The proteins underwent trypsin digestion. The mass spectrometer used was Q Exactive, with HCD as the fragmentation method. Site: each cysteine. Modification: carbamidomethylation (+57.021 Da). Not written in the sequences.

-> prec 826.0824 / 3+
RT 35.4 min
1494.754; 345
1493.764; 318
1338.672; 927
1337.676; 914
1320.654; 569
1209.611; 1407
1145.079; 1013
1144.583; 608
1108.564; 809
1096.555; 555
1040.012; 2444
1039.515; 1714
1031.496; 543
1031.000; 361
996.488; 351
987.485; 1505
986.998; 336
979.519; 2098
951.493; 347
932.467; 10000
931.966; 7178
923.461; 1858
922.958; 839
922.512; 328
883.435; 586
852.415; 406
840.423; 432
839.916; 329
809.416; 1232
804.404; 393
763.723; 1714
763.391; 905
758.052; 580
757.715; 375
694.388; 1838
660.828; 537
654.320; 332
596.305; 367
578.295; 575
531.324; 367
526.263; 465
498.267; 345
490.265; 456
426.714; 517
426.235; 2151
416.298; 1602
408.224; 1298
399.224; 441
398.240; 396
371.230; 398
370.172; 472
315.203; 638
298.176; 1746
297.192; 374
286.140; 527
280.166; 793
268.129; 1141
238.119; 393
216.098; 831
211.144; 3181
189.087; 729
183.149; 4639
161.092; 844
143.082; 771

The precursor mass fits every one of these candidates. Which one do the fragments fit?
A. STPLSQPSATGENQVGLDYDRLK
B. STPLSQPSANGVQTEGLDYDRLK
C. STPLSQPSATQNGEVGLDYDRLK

B, peptide STPLSQPSANGVQTEGLDYDRLK. The number of matched b and y ions is 16 for A, 19 for B and 16 for C.

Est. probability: 0.99
Peaks accounted for: 416.298 -> y3+ | 531.324 -> y4+ | 694.388 -> y5+ | 809.416 -> y6+ | 979.519 -> y8+ | 490.265 -> y8++ | 1108.564 -> y9+ | 1209.611 -> y10+ | 1337.676 -> y11+ | 1493.764 -> y13+ | 804.404 -> y14++ | 839.916 -> y15++ | 883.435 -> y16++ | 931.966 -> y17++ | 1039.515 -> y19++ | 1144.583 -> y21++ | 763.391 -> y21+++ | 189.087 -> b2+ | 286.140 -> b3+ | 399.224 -> b4+ | 1320.654 -> y11-NH3+ | 660.828 -> y11-NH3++ | 922.958 -> y17-H2O++ | 923.461 -> y17-NH3++ | 986.998 -> y18-H2O++ | 987.485 -> y18-NH3++ | 1031.000 -> y19-NH3++ | 268.129 -> b3-H2O+ | 596.305 -> b6-H2O+ | 852.415 -> b9-NH3+ | 161.092 -> a2+ | 371.230 -> a4+ | 183.149 -> PL-CO internal | 211.144 -> PL internal | 216.098 -> SQ internal | 280.166 -> PLS-H2O internal | 298.176 -> PLS internal | 370.172 -> PSAN internal | 426.235 -> PLSQ internal | 526.263 -> PSANGV internal | 763.723 -> y21+++ M+1 | 840.423 -> y15++ M+1 | 932.467 -> y17++ M+1 | 1031.496 -> y19-NH3++ M+1 | 1040.012 -> y19++ M+1 | 1145.079 -> y21++ M+1 | 1338.672 -> y11+ M+1